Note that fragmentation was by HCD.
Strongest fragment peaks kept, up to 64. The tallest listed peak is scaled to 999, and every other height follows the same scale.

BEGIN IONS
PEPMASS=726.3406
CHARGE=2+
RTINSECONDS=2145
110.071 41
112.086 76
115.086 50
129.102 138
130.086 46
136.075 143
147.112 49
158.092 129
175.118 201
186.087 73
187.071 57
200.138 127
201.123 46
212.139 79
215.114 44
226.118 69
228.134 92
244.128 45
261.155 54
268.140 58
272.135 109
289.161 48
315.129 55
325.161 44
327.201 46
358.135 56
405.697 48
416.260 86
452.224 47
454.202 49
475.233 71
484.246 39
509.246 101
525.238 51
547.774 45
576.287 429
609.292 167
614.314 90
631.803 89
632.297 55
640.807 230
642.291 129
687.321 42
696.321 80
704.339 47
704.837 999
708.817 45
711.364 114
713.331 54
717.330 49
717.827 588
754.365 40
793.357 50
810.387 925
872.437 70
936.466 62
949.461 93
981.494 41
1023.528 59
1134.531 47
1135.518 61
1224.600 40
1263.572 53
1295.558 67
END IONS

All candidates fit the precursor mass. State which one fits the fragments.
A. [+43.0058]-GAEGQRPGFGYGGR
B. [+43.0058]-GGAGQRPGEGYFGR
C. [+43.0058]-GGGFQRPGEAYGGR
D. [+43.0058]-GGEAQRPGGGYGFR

Option A: [+43.0058]-GAEGQRPGFGYGGR.

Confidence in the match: 0.99
Fragment matches: 810.387: y(8), 717.827: p-17^2, 576.287: y(11)^2, 640.807: y(12)^2, 175.118: y(1), 136.075: imm(Y), 642.291: b(6), 158.092: y(1)-17, 272.135: y(3)-17, 509.246: y(5), 949.461: y(9)-17, 631.803: y(12)-18^2, 112.086: imm(R-17), 186.087: int. GQ, 475.233: y(9)-17^2, 187.071: int. EG, 358.135: b(4), 315.129: int. EGQ, 632.297: y(12)-17^2, 713.331: y(7), 1263.572: y(12)-17, 793.357: y(8)-17, 717.330: p-18^2, 289.161: y(3), 405.697: y(8)^2, 452.224: y(4), 1134.531: y(11)-17, 547.774: y(10)^2, 215.114: y(2)-17